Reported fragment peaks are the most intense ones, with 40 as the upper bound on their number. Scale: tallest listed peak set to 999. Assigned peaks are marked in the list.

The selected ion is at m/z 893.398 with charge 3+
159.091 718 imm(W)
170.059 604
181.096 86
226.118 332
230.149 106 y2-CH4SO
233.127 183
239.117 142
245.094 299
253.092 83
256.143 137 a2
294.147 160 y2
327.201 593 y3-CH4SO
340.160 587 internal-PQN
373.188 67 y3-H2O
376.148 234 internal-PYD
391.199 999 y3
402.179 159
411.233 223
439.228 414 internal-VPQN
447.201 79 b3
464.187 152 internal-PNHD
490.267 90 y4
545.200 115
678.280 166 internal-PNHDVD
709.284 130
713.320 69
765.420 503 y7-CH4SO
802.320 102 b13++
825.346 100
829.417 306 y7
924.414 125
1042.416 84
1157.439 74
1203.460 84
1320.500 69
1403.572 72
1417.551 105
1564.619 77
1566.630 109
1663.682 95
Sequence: WPYDYSNPNHDVDFVPQNVPM(+15.99)K
Probability correct: 90%
Modified residues: oxidation on M21
Elemental formula: C122H168N30O37S
Intensity explained: 61%
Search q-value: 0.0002
Protein's organism: Flavobacterium johnsoniae
Precursor neutral mass: 2677.172 Da
Order not fixed by the main ion series: W1-Y3, D4-D13, F14-V15, P16-N18, M21-K22

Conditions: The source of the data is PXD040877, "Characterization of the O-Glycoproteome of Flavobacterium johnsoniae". In terms of species, the sample is from Flavobacterium johnsoniae UW101. Sample details: strain: UW101; material: soluble fraction; extract: SDS-PAGE gel bands, trypsin digest. Cleaved with trypsin. Tandem mass spectra were obtained on Orbitrap Fusion Lumos.